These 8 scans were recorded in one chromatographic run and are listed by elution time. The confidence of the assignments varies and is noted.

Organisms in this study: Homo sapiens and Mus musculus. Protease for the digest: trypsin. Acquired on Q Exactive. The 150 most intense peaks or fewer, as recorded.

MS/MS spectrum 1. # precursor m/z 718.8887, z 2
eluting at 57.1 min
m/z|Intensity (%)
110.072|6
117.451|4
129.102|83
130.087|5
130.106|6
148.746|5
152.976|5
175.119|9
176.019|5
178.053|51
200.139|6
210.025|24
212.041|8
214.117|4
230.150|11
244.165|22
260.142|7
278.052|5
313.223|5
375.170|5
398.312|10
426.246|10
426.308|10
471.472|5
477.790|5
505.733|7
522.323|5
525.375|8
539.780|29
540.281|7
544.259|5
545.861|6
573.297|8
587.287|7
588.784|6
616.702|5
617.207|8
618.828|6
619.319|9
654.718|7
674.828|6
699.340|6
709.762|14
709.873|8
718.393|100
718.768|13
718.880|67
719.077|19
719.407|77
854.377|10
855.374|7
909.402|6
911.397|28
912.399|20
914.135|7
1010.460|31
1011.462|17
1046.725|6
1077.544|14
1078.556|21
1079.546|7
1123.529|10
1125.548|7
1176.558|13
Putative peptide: KALIVGHC[+57.0215]MPGPR as its M+1 isotope (firm)
Order taken from the database: K1-A2, H7-M9, P10-P12
Assignments: y9+ = 1010.460; y8+ = 911.397; y8+ isotope = 912.399; y9+ isotope = 1011.462; a4+ = 398.312; y4+ = 426.246; y7+ = 854.377; b4+ = 426.308; y1+ = 175.119; prec-NH3++ = 709.873; b5+ = 525.375; y9++ = 505.733; y7+ isotope = 855.374; immonium H = 110.072; b2+ = 200.139; b3+ = 313.223

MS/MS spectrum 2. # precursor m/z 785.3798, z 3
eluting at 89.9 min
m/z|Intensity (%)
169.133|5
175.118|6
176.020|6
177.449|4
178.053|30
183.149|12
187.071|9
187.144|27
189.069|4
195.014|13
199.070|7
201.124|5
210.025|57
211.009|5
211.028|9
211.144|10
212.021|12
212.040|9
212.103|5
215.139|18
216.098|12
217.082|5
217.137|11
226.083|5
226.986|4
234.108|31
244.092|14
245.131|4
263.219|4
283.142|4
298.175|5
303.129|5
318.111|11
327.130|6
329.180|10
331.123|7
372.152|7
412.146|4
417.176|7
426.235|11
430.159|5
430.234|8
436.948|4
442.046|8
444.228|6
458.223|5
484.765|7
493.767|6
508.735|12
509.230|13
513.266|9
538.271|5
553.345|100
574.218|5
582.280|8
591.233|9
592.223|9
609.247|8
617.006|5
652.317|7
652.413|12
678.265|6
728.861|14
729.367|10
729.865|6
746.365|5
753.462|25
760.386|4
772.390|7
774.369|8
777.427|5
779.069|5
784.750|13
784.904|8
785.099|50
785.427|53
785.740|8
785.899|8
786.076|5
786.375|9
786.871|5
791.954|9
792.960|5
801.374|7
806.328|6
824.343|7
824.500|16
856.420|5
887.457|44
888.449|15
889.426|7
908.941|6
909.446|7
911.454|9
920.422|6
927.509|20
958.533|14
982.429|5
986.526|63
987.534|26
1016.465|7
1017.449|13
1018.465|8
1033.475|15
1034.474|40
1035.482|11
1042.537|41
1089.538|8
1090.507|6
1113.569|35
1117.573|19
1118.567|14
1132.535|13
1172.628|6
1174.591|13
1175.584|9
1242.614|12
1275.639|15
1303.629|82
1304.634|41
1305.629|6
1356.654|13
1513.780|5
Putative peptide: TLNDRSSIVMGEP[+15.9949]ISQSSSNSQ as its M+1 isotope (good)
Order taken from the database: T1-L2, D4-S7, P13-I14, S15-Q16, S17-N20, S21-Q22
Assignments: b12+ = 1303.629; b9+ = 986.526; b8+ = 887.457; b12+ isotope = 1304.634; y2+ = 234.108; a2+ = 187.144; b9+ isotope = 987.534; b10+ = 1117.573; b2+ = 215.139; a12+ = 1275.639; a9+ = 958.533; b10+ isotope = 1118.567; b11+ = 1174.591; y2-H2O+ = 216.098; int MGE = 318.111; b3+ = 329.180; b11+ isotope = 1175.584; y6-H2O+ = 591.233; y6-NH3+ = 592.223; y6+ = 609.247; b7+ = 774.369; b9-H2O++ = 484.765; y8+ = 824.343; y4-H2O+ = 417.176; y3-NH3+ = 331.123; b12++ = 652.317; b12+ 2nd isotope = 1305.629; b9++ = 493.767; y8-H2O+ = 806.328; b8++ = 444.228; y2-NH3+ = 217.082; int SQS = 303.129

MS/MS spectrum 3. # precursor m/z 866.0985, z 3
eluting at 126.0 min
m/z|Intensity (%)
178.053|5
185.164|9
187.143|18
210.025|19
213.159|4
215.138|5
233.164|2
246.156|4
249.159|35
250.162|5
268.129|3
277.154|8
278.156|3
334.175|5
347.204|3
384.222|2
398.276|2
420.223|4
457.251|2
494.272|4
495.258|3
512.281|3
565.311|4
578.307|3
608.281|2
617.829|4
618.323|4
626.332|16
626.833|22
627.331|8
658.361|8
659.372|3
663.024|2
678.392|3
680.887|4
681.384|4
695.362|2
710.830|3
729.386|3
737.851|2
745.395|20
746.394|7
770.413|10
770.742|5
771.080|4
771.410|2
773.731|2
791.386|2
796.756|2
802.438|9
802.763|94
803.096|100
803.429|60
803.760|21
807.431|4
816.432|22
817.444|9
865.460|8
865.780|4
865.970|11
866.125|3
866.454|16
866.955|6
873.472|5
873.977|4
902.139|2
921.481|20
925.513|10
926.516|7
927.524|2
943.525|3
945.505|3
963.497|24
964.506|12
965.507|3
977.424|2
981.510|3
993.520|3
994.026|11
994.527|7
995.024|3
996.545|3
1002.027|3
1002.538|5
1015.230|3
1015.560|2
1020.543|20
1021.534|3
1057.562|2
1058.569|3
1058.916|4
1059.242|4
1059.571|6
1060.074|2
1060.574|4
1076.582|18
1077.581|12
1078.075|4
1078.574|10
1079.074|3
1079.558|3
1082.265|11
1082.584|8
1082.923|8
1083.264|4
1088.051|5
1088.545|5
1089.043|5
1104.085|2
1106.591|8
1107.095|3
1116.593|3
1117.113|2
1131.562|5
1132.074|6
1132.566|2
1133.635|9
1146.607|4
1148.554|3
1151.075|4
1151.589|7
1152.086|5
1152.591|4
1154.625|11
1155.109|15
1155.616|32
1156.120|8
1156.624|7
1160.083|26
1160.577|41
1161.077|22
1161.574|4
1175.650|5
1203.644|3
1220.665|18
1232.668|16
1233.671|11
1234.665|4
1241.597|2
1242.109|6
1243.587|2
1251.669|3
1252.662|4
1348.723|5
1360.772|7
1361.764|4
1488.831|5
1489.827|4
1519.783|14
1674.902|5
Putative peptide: LYGSGDQEAWQKGVLFASGQNLAR as its M+1 isotope (good)
Order taken from the database: G5-D6, Q7-E8, G19-L22, A23-R24
Assignments: y22++ isotope = 1160.577; a2+ = 249.159; y22++ = 1160.083; y9+ = 963.497; y8+ = 816.432; y22++ 2nd isotope = 1161.077; y7+ = 745.395; y10+ = 1076.582; y12+ = 1232.668; y9+ isotope = 964.506; y10+ isotope = 1077.581; y12+ isotope = 1233.671; y18-NH3++ isotope = 994.026; y10+ 2nd isotope = 1078.574; b2+ = 277.154; y6+ = 658.361; y18-NH3++ 2nd isotope = 994.527; y13+ = 1360.772; y7+ isotope = 746.394; y10-H2O+ isotope = 1059.571; y21++ isotope = 1132.074; y21++ = 1131.562; y14+ = 1488.831; y20++ isotope = 1088.545; b3+ = 334.175; y15+ = 1674.902; y20++ = 1088.051; y16++ = 873.472; a2+ isotope = 250.162; y20++ 2nd isotope = 1089.043; y11+ = 1175.650; y10-H2O+ 2nd isotope = 1060.574; y22++ 3rd isotope = 1161.574; y14+ isotope = 1489.827; y13++ = 680.887; y13+ isotope = 1361.764; y16++ isotope = 873.977; y22-H2O++ = 1151.075; y12+ 2nd isotope = 1234.665; y13++ isotope = 681.384; y2+ = 246.156; y18-NH3++ = 993.520; y10-H2O+ = 1058.569; y18++ = 1002.027; y18-NH3++ 3rd isotope = 995.024; b13++ = 710.830; b2+ isotope = 278.156; y9+ 2nd isotope = 965.507; int KGVL = 398.276; y21++ 2nd isotope = 1132.566; y23++ = 1241.597

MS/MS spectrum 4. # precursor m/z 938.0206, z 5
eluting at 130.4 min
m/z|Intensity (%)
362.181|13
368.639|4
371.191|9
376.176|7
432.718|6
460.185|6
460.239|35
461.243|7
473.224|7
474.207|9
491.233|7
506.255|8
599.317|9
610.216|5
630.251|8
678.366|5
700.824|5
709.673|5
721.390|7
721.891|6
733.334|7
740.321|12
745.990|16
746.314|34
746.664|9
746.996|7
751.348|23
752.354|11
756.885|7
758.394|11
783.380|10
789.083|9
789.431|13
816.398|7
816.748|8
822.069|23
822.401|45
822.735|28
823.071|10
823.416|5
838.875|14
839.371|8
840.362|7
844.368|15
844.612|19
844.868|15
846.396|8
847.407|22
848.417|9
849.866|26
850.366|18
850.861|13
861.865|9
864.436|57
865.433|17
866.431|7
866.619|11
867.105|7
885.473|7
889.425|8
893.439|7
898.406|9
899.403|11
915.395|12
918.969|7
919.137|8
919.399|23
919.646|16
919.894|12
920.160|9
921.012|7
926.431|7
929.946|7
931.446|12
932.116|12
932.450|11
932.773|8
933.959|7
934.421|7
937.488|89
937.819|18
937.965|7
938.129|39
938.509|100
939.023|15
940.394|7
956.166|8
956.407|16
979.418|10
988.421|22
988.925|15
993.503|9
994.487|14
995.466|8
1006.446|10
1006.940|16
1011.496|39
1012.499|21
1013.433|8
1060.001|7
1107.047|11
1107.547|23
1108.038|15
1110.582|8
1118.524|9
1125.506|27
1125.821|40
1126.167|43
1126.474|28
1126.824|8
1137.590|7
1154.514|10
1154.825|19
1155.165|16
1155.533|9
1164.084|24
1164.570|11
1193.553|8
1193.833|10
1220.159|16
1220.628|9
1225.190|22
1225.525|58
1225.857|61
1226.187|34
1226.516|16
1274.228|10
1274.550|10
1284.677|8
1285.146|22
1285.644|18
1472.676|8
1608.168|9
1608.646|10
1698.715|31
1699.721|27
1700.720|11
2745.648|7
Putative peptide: QHPQPYIFPDSPGGTSYERYDC[+57.0215]YKVPEWC[+57.0215]LDDWHPSEK as its M+2 isotope (good)
Order taken from the database: Q1-Q4, P5-Y6, P9-D10, P12-K24, P26-L30, W33-H34, P35-K38
Assignments: y30+++ 2nd isotope = 1225.857; y30+++ isotope = 1225.525; b7+ = 864.436; b8+ = 1011.496; y4+ = 460.239; y30+++ 3rd isotope = 1226.187; y13+ = 1698.715; y13+ isotope = 1699.721; y27+++ = 1125.506; y13++ = 849.866; b6+ = 751.348; b7-NH3+ = 847.407; y30+++ = 1225.190; b8+ isotope = 1012.499; y13++ isotope = 850.366; b7+ isotope = 865.433; b8-NH3+ = 994.487; y13++ 2nd isotope = 850.861; y13+ 2nd isotope = 1700.720; b6+ isotope = 752.354; y14++ = 899.403; y6+ = 783.380; y28+++ = 1154.514; y31+++ = 1274.228; y7+ = 898.406; b4-NH3+ = 474.207; int PQPYI = 599.317; b8-H2O+ = 993.503; b7-NH3+ isotope = 848.417; b8++ = 506.255; b16-H2O++ = 846.396; y8+ = 1013.433; b4+ = 491.233; b6-H2O+ = 733.334; b7+ 2nd isotope = 866.431; y4+ isotope = 461.243; b4-H2O+ = 473.224; b6++ = 376.176; b7++ = 432.718

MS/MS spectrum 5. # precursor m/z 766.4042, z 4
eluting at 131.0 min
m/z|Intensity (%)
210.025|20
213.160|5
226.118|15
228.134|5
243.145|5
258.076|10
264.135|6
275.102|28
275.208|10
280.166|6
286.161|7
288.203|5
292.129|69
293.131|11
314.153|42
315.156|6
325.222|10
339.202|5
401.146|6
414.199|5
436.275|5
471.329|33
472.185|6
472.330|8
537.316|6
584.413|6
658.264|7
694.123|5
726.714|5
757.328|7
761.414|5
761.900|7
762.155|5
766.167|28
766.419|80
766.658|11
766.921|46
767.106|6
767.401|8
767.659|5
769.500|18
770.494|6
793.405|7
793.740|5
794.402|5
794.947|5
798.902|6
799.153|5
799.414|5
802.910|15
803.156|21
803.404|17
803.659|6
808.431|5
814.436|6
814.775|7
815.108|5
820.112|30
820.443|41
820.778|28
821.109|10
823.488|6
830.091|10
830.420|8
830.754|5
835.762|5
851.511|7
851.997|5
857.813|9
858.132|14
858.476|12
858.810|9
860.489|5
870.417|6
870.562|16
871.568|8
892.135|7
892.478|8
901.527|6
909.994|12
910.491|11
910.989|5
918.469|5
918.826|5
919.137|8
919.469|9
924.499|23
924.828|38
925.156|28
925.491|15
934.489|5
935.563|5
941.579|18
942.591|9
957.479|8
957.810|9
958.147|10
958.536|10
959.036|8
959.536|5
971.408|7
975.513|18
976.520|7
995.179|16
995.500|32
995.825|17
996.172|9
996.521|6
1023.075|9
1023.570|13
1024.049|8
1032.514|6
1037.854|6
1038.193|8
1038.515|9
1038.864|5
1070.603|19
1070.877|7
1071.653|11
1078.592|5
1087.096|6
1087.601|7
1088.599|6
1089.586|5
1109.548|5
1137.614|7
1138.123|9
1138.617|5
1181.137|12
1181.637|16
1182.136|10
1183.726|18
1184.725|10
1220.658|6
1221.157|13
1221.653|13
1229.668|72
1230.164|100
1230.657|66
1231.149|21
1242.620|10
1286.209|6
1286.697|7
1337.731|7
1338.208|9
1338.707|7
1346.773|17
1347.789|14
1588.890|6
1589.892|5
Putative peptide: YQPCLPSTQEDVINKYLEATGQLPVKK (firm)
Order taken from the database: Y1-Q2, D11-V12, N14-K15, A19-T20, G21-Q22, P24-V25
Assignments: y22++ isotope = 1230.164; y22++ = 1229.668; b2+ = 292.129; y22++ 2nd isotope = 1230.657; int PCL = 314.153; y22+++ isotope = 820.443; y25+++ isotope = 924.828; y4+ = 471.329; y22+++ = 820.112; y25+++ 2nd isotope = 925.156; y22+++ 2nd isotope = 820.778; b2-NH3+ = 275.102; y25+++ = 924.499; y22++ 3rd isotope = 1231.149; y10+ = 1070.603; y9+ = 941.579; y11+ = 1183.726; y7+ = 769.500; y12+ = 1346.773; y21++ isotope = 1181.637; y25+++ 3rd isotope = 925.491; int QP = 226.118; y22-NH3++ = 1221.157; y18++ isotope = 1023.570; y22-NH3++ isotope = 1221.653; y21++ = 1181.137; b2+ isotope = 293.131; y22+++ 3rd isotope = 821.109; int PVK = 325.222; y21++ 2nd isotope = 1182.136; y17++ = 958.536; y2+ = 275.208; y11+ isotope = 1184.725; y20++ isotope = 1138.123; y23+++ = 857.813; y18++ = 1023.075; y9+ isotope = 942.591; y4+ isotope = 472.330; y17++ isotope = 959.036; prec-H2O++++ = 761.900; int PSTQED = 658.264; y24++ = 1337.731; y19++ isotope = 1087.601; y15++ = 851.511; y24+++ = 892.135; y20++ = 1137.614; int PCL isotope = 315.156; a2+ = 264.135; y5+ = 584.413; y19++ = 1087.096; y14+ = 1588.890; y22-H2O++ = 1220.658; y23++ = 1286.209; y14+ isotope = 1589.892; int PSTQ = 414.199; y17++ 2nd isotope = 959.536; y20++ 2nd isotope = 1138.617; y14++ = 794.947; int NK = 243.145; int IN = 228.134; prec-NH3++++ = 762.155; int QLP = 339.202; int VI = 213.160; y19-NH3++ = 1078.592

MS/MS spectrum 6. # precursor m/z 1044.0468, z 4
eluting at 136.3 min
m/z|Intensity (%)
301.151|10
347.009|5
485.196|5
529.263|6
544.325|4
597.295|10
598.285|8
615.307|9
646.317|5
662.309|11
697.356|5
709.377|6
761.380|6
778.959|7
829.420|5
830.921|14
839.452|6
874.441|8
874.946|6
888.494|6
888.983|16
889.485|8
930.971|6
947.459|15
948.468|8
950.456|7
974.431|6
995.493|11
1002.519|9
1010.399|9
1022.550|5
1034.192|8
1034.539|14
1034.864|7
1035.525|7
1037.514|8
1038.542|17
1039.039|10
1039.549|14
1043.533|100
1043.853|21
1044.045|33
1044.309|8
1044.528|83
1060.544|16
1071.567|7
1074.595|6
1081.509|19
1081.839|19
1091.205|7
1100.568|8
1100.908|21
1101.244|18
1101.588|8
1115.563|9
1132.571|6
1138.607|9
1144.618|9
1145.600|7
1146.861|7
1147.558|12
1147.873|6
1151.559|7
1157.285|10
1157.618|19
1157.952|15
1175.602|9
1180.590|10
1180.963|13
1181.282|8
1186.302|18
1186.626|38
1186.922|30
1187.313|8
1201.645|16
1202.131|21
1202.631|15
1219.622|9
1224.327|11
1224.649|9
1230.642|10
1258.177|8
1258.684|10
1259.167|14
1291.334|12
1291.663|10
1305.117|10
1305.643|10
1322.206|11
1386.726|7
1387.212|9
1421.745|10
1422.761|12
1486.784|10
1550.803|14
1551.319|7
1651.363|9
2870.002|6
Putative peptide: SAAASNLSGLSLQEAQQILNVSKLSPEEVQKNYEHLFK as its M+2 isotope (speculative); alternatively SAAASNLSGLSLQEAQ[+0.9840]QILNVSKLSPEEVQKNYEHLFK as its M+1 isotope (speculative); alternatively SAAASNLSGLSLQ[+0.9840]EAQQILNVSKLSPEEVQKNYEHLFK as its M+1 isotope (speculative); alternatively SAAASNLSGLSLQEAQQILN[+0.9840]VSKLSPEEVQKNYEHLFK as its M+1 isotope (speculative)
Deamidation and a 13C precursor both add about 1 Da.
Assignments, taking the likeliest candidate: y31+++ isotope = 1186.626; y28+++ isotope = 1100.908; y30+++ isotope = 1157.618; y31+++ = 1186.302; y28+++ 2nd isotope = 1101.244; y17++ = 1038.542; y20++ = 1201.645; y8-H2O+ = 1060.544; y30+++ 2nd isotope = 1157.952; y13++ = 830.921; y17++ 2nd isotope = 1039.549; y22++ = 1322.206; y24++ = 1421.745; b7-H2O+ = 597.295; y21++ isotope = 1258.684; b4+ = 301.151; y17++ isotope = 1039.039; y30+++ = 1157.285; b7+ = 615.307; y21++ = 1258.177; b7-NH3+ = 598.285; y14++ = 874.441; y28+++ = 1100.568; y7+ = 950.456; y27+++ = 1071.567; y15++ = 930.971; y14++ isotope = 874.946; b6-NH3+ = 485.196; y4+ = 544.325

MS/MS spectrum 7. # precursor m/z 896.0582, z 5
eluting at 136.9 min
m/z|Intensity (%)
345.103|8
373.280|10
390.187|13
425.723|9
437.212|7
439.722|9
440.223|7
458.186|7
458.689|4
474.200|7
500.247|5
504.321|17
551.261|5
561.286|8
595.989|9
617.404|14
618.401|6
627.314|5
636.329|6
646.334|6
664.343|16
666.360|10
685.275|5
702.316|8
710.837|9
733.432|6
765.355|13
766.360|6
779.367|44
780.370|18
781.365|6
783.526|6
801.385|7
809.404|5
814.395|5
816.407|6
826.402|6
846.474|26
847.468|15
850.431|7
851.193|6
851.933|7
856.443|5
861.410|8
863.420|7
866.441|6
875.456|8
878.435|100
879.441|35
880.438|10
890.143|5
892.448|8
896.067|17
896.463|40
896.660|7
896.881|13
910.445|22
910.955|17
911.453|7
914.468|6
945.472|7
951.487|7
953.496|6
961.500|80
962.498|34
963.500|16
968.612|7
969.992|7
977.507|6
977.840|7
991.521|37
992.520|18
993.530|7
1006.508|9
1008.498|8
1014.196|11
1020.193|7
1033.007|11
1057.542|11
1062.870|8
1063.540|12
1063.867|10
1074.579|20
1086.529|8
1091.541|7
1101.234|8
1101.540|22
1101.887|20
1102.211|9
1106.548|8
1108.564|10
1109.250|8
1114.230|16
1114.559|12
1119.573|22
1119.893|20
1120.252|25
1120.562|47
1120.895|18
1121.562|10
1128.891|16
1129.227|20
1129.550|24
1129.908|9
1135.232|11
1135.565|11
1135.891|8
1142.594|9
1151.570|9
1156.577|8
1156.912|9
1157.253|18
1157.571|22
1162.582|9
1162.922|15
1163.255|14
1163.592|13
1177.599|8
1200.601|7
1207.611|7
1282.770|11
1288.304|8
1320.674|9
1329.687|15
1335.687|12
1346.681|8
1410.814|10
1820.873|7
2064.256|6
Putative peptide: LGEHNIDVLEGNEQFINAAKIITHPNFN[+0.9840]GNTLDNDIMLIK (fair); alternatively LGEHNIDVLEGNEQFINAAKIITHPN[+0.9840]FNGNTLDNDIMLIK (speculative)
The site of the modification is ambiguous.
Assignments, taking the likeliest candidate: b8+ = 878.435; y8+ = 961.500; b10+ = 1120.562; b7+ = 779.367; b9+ = 991.521; b8+ isotope = 879.441; y8+ isotope = 962.498; y7+ = 846.474; y30+++ = 1119.573; y16++ = 910.445; y9+ = 1074.579; b7+ isotope = 780.370; b9+ isotope = 992.520; y4+ = 504.321; b6+ = 664.343; y8+ 2nd isotope = 963.500; y31+++ isotope = 1162.922; y31+++ 2nd isotope = 1163.255; y5+ = 617.404; y31+++ 3rd isotope = 1163.592; b7++ = 390.187; b19++ = 1033.007; y3+ = 373.280; b10+ isotope = 1121.562; b8+ 2nd isotope = 880.438; b8++ = 439.722; y31+++ = 1162.582; y20++ = 1142.594; b13++ = 710.837; b24-NH3++ = 1320.674; prec-H2O^5 = 892.448; b8-NH3+ = 861.410; int DND = 345.103; int LDND = 458.186; b4+ = 437.212; b9+ 2nd isotope = 993.530; b8++ isotope = 440.223; int PNFN[+0.9840] = 474.200; b6-H2O+ = 646.334; y11-H2O++ = 636.329; b5+ = 551.261

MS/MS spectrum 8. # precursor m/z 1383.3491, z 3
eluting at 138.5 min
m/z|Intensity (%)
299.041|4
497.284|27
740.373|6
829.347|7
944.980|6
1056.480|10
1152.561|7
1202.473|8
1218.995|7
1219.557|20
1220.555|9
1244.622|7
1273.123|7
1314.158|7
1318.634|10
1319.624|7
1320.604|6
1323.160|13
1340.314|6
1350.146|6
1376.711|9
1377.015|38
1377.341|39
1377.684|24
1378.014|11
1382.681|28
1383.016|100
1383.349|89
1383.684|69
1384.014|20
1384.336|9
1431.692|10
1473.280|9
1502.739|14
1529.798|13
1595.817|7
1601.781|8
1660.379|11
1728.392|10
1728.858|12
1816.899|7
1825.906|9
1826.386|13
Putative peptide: EGNDLYHEMIESGVIN[+0.9840]LKDATSKVALVYGQMNEPPGAR as its M+1 isotope (tentative); alternatively EGNDLYHEMIESGVINLKDATSKVALVYGQMNEPPGAR as its M+2 isotope (tentative)
Deamidation and a 13C precursor both add about 1 Da.
Assignments, taking the likeliest candidate: prec+++ = 1383.016; prec+++ isotope = 1383.349; prec+++ 2nd isotope = 1383.684; prec-H2O+++ isotope = 1377.341; prec-H2O+++ = 1377.015; y5+ = 497.284; prec-H2O+++ 2nd isotope = 1377.684; y11+ = 1219.557; prec+++ 3rd isotope = 1384.014; y14+ = 1502.739; b24++ = 1323.160; y29++ = 1529.798; prec-H2O+++ 3rd isotope = 1378.014; y12+ = 1318.634; y13+ = 1431.692; y32++ = 1728.392; y10+ = 1056.480; y11+ isotope = 1220.555; y28++ = 1473.280; b33++ = 1825.906; y15+ = 1601.781; b7+ = 829.347; b24-H2O++ = 1314.158; b33-H2O++ = 1816.899; y7+ = 740.373; b25-NH3++ = 1350.146